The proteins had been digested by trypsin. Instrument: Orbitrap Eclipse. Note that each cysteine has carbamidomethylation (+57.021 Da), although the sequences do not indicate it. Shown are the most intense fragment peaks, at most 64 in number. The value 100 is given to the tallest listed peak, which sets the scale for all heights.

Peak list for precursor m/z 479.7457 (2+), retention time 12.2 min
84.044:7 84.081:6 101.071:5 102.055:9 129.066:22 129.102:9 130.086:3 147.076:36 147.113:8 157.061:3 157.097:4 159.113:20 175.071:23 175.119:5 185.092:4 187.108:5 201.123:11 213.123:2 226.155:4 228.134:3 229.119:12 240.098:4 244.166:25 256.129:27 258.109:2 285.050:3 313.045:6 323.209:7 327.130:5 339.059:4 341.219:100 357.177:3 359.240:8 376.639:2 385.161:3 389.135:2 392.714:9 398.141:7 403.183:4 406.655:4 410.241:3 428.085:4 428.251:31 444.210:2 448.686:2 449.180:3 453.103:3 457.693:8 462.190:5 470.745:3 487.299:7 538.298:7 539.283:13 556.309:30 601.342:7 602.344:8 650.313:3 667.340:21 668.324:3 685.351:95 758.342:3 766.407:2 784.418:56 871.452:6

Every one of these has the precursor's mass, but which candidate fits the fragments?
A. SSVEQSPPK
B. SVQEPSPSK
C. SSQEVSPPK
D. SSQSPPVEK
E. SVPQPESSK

A fits best. Ion types: b and y; matched: 11 for A, 4 for B, 8 for C, 5 for D and 3 for E.

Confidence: firm
Peak annotations: 84.044 imm(E-H2O); 84.081 imm(K-NH3); 101.071 imm(Q); 102.055 imm(E); 129.102 y1-H2O; 130.086 y1-NH3; 147.076 a2; 147.113 y1; 157.061 b2-H2O; 157.097 internal SP-CO; 159.113 internal SV-CO; 175.071 b2; 185.092 internal SP; 187.108 internal SV; 201.123 internal VE-CO; 226.155 y2-H2O; 229.119 internal VE; 240.098 internal EQ-H2O; 244.166 y2; 256.129 b3-H2O; 258.109 internal EQ; 323.209 y3-H2O; 341.219 y3; 357.177 internal VEQ; 392.714 y7++; 403.183 b4; 410.241 y4-H2O; 428.251 y4; 444.210 internal SVEQ; 470.745 prec-H2O++; 538.298 y5-H2O; 539.283 y5-NH3; 556.309 y5; 667.340 y6-H2O; 668.324 y6-NH3; 685.351 y6; 766.407 y7-H2O; 784.418 y7; 871.452 y8